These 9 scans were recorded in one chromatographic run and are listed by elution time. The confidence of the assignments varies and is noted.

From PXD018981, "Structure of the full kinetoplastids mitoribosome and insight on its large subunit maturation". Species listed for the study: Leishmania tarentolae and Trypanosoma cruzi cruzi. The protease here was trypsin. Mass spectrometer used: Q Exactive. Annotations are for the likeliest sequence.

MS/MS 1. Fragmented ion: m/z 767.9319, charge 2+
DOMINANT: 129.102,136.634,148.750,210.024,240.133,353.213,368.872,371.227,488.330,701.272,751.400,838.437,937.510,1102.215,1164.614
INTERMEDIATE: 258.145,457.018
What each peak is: y7 = 751.400, y8 +S = 838.437, y9 +V = 937.510, y11 +NL = 1164.614, b2 +EK = 258.145, b3 +L = 371.227, y1-H2O = 129.102, b2-H2O = 240.133, b3-H2O = 353.213
Top hit: EKLNLVSPHVAAEK
Match probability: 90%
PTMs: none
Elemental formula: C68H115N19O21
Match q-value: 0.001
Residues the ladder does not order: E1-K2, N4-L5, P8-K14

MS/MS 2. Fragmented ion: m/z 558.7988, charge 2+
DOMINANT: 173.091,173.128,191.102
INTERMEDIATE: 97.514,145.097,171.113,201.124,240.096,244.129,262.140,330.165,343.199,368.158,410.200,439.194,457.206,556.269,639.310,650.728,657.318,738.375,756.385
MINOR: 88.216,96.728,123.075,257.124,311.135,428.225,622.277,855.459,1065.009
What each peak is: y2 +TA = 191.102, y3 +A = 262.140, b2 +TV = 201.124, b3 +E = 330.165, b6 +QQA = 657.318, b7 +V = 756.385, b8 +V = 855.459, y2-H2O = 173.091, y3-H2O = 244.129, y4-H2O = 343.199, b6-H2O = 639.310, b7-H2O = 738.375, a2 = 173.128, int(AV) = 171.113, int(QQ) = 257.124, int(EQQA) = 457.206
Top hit: TVEQQAVVATA
Match probability: 99%
PTMs: none
Elemental formula: C47H81N13O18
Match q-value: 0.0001
Residues the ladder does not order: T1-V2, Q4-A6, T10-A11

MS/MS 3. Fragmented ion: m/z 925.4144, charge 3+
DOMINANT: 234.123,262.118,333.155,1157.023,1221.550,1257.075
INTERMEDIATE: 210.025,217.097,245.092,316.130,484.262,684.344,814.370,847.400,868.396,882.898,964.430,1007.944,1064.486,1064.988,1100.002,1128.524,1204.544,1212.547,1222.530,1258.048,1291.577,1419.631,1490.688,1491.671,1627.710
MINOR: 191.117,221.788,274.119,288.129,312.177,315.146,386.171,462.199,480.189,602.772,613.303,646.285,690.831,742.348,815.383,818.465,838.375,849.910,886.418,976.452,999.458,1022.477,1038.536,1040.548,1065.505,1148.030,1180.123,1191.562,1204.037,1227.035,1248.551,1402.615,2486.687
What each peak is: y2 +HR = 312.177, y4 +AT = 484.262, y5 +E = 613.303, y6 +A = 684.344, y8 +EY = 976.452, y10 +PM = 1204.544, y10²⁺ = 602.772, y11 +S = 1291.577, y11²⁺ = 646.285, y12 +Q = 1419.631, y13 +A = 1490.688, y14 +H = 1627.710, y14²⁺ = 814.370, y15²⁺ +H = 882.898, y17²⁺ +SY = 1007.944, y18²⁺ +I = 1064.486, y19²⁺ +A = 1100.002, y20²⁺ +G = 1128.524, y21²⁺ +G = 1157.023, y22²⁺ +E = 1221.550, y23²⁺ +A = 1257.075, y23³⁺ = 838.375, b2 +NF = 262.118, b3 +A = 333.155, b4 +E = 462.199, b9 = 847.400, b14²⁺ = 742.348, b18²⁺ = 964.430, y12-NH3 = 1402.615, y21-H2O²⁺ = 1148.030, y22-H2O²⁺ = 1212.547, y23-NH3²⁺ = 1248.551, b2-NH3 = 245.092, b3-H2O = 315.146, b3-NH3 = 316.130, a2 = 234.123, y18²⁺ iso1 = 1064.988
Top hit: NFAEGGAISYHHAQSPMEYAEATHR
Match probability: 99%
PTMs: none
Elemental formula: C120H172N36O39S
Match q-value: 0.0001
Residues the ladder does not order: N1-F2, P16-M17, A22-T23, H24-R25

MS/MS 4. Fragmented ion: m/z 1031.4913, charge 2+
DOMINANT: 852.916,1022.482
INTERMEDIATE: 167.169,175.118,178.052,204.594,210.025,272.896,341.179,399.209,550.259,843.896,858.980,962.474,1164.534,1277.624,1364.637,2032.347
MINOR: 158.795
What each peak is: y1 +R = 175.118, y3 +HS = 399.209, y8 = 962.474, y10 +SD = 1164.534, y11 +L = 1277.624, y12 +S = 1364.637, y15²⁺ +PDK = 852.916, y15-H2O²⁺ = 843.896, prec-H2O²⁺ = 1022.482
Top hit: ELDPDKSLSDYGITEHSR
Match probability: 90%
PTMs: none
Elemental formula: C87H136N24O34
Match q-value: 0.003
Residues the ladder does not order: E1-D3, P4-K6, S9-D10, Y11-E15, H16-S17

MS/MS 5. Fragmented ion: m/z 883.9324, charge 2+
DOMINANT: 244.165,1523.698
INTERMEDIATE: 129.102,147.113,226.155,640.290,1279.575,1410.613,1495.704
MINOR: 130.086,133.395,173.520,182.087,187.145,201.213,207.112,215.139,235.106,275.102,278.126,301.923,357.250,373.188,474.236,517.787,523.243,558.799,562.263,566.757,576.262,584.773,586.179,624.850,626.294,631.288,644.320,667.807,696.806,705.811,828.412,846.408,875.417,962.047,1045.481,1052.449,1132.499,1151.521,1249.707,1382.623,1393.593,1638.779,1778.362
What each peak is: y1 +K = 147.113, y2 +P = 244.165, y3 +I = 357.250, b2 +FS = 235.106, b10 = 1052.449, b11 +V = 1151.521, b11²⁺ = 576.262, b12 +Q = 1279.575, b12²⁺ = 640.290, b13 +M = 1410.613, b13²⁺ = 705.811, b14 +I = 1523.698, y1-H2O = 129.102, y1-NH3 = 130.086, y2-H2O = 226.155, b12-H2O²⁺ = 631.288, b13-NH3 = 1393.593, b13-H2O²⁺ = 696.806, a2 = 207.112, a13 = 1382.623, a14 = 1495.704, prec-NH3²⁺ = 875.417, int(QMI) = 373.188
Top hit: FSSGGEAMREVQMIPK
Match probability: 45%
Also possible: FSSGGEAMREVQMLPK, probability 45%
Leucine and isoleucine cannot be told apart here.

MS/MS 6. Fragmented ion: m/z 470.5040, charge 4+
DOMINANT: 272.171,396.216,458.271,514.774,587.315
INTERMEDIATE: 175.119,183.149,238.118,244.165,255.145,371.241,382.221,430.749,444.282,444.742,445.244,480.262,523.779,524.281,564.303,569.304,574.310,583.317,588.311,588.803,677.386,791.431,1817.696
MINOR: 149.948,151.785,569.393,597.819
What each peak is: y1 +R = 175.119, y2 +P = 272.171, y3 +V = 371.241, y4 +S = 458.271, y5 +E = 587.315, b5 = 564.303, b6 +L = 677.386, b7 +N = 791.431, b7²⁺ = 396.216, b8²⁺ +P = 444.742, b9²⁺ +A = 480.262, b10²⁺ +S = 523.779, y2-NH3 = 255.145, y5-H2O = 569.304, b10-H2O²⁺ = 514.774, b11-H2O²⁺ = 588.311, b11-NH3²⁺ = 588.803, b8²⁺ iso1 = 445.244, b10²⁺ iso1 = 524.281
Top hit: GNRVHLNPASFVESVPR
Match probability: 99%
PTMs: none
Elemental formula: C82H131N27O24
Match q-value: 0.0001
Residues the ladder does not order: G1-H5, F11-V12

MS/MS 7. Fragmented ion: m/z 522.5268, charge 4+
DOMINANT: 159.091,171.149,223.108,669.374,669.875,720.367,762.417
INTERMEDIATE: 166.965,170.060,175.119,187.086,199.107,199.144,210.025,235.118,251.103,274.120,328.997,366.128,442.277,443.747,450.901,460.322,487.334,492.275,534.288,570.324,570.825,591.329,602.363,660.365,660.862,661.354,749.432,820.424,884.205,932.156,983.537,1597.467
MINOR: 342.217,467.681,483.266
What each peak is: y1 +R = 175.119, y4 +ALK = 487.334, y5 +D = 602.363, y6 +F = 749.432, y7²⁺ +H = 443.747, y8 +P = 983.537, y8²⁺ = 492.275, y10²⁺ +PT = 591.329, b4 = 442.277, b6 +YD = 720.367, y8-H2O²⁺ = 483.266, y9-NH3²⁺ = 534.288, int(SYD) = 366.128, immonium W = 159.091
Top hit: RVVSYDWPTPHFDALKR
Match probability: 99%
PTMs: none
Elemental formula: C97H143N27O25
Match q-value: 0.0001
Residues the ladder does not order: R1-S4, Y5-D6, P8-T9, A14-K16

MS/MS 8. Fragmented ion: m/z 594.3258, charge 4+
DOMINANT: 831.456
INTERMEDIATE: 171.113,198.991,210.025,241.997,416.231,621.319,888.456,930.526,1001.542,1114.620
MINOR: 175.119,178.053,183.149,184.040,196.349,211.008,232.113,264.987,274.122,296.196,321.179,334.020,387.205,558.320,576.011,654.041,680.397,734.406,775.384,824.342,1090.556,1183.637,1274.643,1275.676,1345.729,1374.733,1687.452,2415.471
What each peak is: y3 +SSK = 321.179, y6 +GKD = 621.319, y7 +L = 734.406, y8 +P = 831.456, y8²⁺ = 416.231, y9 +V = 930.526, y10 +C(cam) = 1090.556, b2 +GL = 171.113, int(LLC(cam)) = 387.205
Top hit: GLGDAFDRLLLLC(cam)VPLGKDSSK
Match probability: 90%
PTMs: carbamidomethylation on C13
Elemental formula: C105H176N28O32S
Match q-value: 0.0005
Residues the ladder does not order: G1-L2, G3-L12, G17-D19, S20-K22

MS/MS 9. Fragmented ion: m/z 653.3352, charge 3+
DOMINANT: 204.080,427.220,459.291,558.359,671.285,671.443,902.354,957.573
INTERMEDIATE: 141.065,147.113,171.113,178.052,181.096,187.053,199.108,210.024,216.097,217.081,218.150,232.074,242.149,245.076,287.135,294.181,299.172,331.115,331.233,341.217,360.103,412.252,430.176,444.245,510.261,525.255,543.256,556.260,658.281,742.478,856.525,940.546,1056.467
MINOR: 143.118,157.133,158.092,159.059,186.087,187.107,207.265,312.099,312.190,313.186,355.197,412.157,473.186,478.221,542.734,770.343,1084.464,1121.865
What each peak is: y1 +K = 147.113, y2 +A = 218.150, y3 +L = 331.233, y5 +GA = 459.291, y6 +V = 558.359, y7 +L = 671.443, y8 +A = 742.478, y9 +N = 856.525, y10 +T = 957.573, b2 +C(cam)A = 232.074, b4 +PT = 430.176, b5 +L = 543.256, b6 +D = 658.281, b8 +ED = 902.354, y10-NH3 = 940.546, b10-H2O = 1084.464, a2 = 204.080, int(NA-CO) = 158.092, int(PT-CO) = 171.113, int(PT-H2O) = 181.096, int(NA) = 186.087, int(PT) = 199.108, int(TN) = 216.097, int(DE-CO) = 217.081, int(GAL) = 242.149, int(DE) = 245.076, int(TNA) = 287.135, int(PTL-H2O) = 294.181, int(NAL) = 299.172, int(PTL) = 312.190, int(GALA) = 313.186, int(ALVG) = 341.217, int(DED) = 360.103, int(PTLD) = 427.220, int(LDED) = 473.186, int(PTLDE) = 556.260, int(PTLDED) = 671.285
Top hit: C(cam)APTLDEDVTNALVGALAK
Match probability: 99%
PTMs: carbamidomethylation on C1
Elemental formula: C83H140N22O30S
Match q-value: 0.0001
Residues the ladder does not order: C1-A2, P3-T4, E7-D8, G15-A16